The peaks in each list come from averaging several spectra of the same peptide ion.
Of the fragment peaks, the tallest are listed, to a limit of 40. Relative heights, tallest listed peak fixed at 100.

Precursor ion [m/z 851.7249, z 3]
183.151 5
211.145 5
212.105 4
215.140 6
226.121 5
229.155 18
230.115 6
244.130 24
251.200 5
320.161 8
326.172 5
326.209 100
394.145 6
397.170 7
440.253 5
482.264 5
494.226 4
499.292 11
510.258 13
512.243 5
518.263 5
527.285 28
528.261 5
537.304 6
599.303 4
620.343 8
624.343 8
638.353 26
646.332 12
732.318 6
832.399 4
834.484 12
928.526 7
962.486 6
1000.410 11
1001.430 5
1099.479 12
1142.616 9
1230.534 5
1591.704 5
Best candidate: GHAYVADNGDVMFDVPTDPTYGVL
Estimated confidence: high, 90%
Modifications: none
Formula: C114H165N27O38S
Explained intensity: 15%
Bond coverage: 7 of 23
Protein: Cysteine--tRNA ligase (cysS, P21888)
Protein's organism: Escherichia coli
Matched peaks: 510.26 = b5-H2O, 528.26 = b5, 599.30 = b6, 962.49 = y9, 1000.41 = b10, 1001.43 = b19^2, 1099.48 = b11, 1230.53 = b12, 1591.70 = b15

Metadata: Taxon: Escherichia coli. The peptide ions were fragmented by HCD.